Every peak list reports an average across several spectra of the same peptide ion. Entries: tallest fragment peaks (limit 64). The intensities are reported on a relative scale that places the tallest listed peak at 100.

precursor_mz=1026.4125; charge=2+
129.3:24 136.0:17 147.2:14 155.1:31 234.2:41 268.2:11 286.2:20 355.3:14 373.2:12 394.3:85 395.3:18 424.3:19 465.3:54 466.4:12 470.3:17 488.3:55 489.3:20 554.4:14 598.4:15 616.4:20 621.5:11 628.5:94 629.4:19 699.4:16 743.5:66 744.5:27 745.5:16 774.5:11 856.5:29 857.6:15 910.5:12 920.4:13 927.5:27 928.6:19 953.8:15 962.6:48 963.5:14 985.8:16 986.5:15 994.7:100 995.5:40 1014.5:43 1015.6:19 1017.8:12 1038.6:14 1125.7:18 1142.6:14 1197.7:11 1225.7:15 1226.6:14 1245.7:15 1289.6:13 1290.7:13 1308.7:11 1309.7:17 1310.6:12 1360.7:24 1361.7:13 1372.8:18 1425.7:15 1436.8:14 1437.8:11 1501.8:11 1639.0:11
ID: PGMSDQM[+15.9949]M[+15.9949]QSAIDYAC[+57.0215]SK - 99%
Mods: oxidation on M7, oxidation on M8 and carbamidomethylation on C16; Molecular formula: C81H130N22O32S4; Cleavages seen: 16 of 17; Residues whose order the peaks leave open: P1-G2
Peak assignments: [(147.2, "y1"), (234.2, "y2"), (394.3, "y3"), (465.3, "y4"), (628.5, "y5"), (743.5, "y6"), (856.5, "y7"), (927.5, "y8"), (1014.5, "y9"), (1142.6, "y10"), (1289.6, "y11"), (1436.8, "y12"), (155.1, "b2"), (286.2, "b3"), (373.2, "b4"), (488.3, "b5"), (616.4, "b6"), (1038.6, "b9"), (1309.7, "b12"), (268.2, "b3-H2O"), (355.3, "b4-H2O"), (470.3, "b5-H2O"), (598.4, "b6-H2O"), (910.5, "b8 or y8-NH3"), (1017.8, "parent-H2O++"), (395.3, "y3 isotope"), (466.4, "y4 isotope"), (489.3, "b5 isotope"), (629.4, "y5 isotope"), (744.5, "y6 isotope"), (857.6, "y7 isotope"), (928.6, "y8 isotope"), (1015.6, "y9 isotope"), (1290.7, "y11 isotope"), (1310.6, "b12 isotope"), (1437.8, "y12 isotope")]

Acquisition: The specimen is from Zea mays. Precursors were fragmented using HCD. MS2 resolution: low (0.5 m/z tolerance).